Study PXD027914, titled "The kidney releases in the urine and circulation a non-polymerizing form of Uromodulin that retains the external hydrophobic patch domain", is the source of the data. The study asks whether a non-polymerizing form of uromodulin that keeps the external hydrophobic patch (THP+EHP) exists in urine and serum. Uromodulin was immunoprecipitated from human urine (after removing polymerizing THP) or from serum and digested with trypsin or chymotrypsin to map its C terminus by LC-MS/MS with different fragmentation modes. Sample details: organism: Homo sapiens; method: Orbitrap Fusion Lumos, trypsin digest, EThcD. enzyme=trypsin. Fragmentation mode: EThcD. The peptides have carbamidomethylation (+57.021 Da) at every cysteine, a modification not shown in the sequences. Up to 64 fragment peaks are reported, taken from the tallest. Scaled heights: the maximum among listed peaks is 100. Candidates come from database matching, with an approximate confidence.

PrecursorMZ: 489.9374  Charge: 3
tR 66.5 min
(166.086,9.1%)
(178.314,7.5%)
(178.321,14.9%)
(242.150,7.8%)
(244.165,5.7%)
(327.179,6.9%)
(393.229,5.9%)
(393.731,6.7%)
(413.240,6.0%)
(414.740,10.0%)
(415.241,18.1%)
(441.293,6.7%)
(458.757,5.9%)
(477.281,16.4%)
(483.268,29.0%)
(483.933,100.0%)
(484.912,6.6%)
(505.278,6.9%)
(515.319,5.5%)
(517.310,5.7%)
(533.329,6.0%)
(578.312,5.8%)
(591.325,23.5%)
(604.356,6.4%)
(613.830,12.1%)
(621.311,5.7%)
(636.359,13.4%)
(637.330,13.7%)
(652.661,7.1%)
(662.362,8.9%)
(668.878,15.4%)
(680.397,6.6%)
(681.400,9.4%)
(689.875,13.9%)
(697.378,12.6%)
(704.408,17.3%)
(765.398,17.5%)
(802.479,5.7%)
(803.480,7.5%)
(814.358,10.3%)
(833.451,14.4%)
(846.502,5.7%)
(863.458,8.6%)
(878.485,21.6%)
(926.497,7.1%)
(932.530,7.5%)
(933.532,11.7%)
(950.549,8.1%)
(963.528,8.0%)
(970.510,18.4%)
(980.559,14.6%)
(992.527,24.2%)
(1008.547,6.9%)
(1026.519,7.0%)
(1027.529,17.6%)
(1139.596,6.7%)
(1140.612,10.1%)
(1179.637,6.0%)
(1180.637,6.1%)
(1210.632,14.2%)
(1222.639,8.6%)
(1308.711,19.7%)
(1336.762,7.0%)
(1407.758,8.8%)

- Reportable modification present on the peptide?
  Nope.

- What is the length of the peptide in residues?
  13 amino acid residues.

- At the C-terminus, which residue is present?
  K, that is, lysine.

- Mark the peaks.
  p-H2O+++ at 483.933, z9+ at 992.527, c5+ at 591.325, z8+ at 878.485, c8+ at 970.510, c9+ at 1027.529, z7+ at 765.398, c6+ at 704.408, c4+ at 477.281, c7+ at 833.451, z11+ at 1210.632, z6+ at 636.359, y11++ at 613.830, c10+ at 1140.612, z12++ at 662.362, b2+ at 242.150, c9-H+ at 1026.519, y9+ at 1008.547, z10+ at 1139.596, y10++ at 578.312, y2+ at 244.165, y5+ at 515.319

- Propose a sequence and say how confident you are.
  QIAFNLEHGITPK
Est. probability: 0.99
Could also be: none found

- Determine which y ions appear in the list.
  y2, y5, y9, y10 and y11.

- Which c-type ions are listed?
  c4, c5, c6, c7, c8, c9 and c10.

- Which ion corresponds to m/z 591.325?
  m/z 591.325: c5+, the first 5 residues (QIAFN), charge 1+.

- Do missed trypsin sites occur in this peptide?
  Zero.